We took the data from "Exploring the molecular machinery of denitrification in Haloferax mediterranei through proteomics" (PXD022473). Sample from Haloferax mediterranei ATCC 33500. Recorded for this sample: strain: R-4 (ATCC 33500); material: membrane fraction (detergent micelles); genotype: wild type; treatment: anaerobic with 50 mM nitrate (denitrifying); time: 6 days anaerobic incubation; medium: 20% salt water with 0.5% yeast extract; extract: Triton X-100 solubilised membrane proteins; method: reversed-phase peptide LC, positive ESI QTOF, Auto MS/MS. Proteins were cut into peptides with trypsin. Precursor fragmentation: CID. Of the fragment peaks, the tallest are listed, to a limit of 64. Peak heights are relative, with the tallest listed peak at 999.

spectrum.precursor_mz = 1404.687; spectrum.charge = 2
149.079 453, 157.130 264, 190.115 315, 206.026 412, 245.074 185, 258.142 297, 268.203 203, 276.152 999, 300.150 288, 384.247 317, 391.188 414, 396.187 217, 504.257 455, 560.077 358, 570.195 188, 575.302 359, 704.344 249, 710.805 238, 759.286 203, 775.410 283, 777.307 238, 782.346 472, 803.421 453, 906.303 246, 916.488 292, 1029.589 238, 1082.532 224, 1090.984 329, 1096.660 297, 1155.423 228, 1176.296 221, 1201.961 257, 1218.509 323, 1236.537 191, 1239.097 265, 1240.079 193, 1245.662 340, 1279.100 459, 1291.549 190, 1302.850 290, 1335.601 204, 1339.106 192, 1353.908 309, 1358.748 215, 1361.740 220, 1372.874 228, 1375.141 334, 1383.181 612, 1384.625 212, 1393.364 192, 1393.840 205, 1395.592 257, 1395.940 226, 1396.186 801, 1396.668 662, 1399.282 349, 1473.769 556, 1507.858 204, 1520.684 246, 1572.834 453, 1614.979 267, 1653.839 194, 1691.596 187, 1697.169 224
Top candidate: K(carb)TGGYEDDLDVVDISELIVEALDEK
Assignment confidence: high, 90%
Mods: carbamylation on K1
Elemental formula: C121H194N28O48
Monoisotopic mass: 2807.3600 Da
Matched intensity: 36%
Organism: Haloferax mediterranei
Observed mass: 2807.359 Da
Interpreted peaks:
276.152 y2 +EK
391.188 y3 +D
504.257 y4 +L
575.302 y5 +A
704.344 y6 +E
803.421 y7 +V
916.488 y8 +I
1029.589 y9 +L
1245.662 y11 +SE
1358.748 y12 +I
1473.769 y13 +D
1572.834 y14 +V
1240.079 y22(2+)
1236.537 b11
1335.601 b12 +V
258.142 y2-H2O
777.307 b7-NH3
1218.509 b11-H2O
1396.186 p-NH3(2+)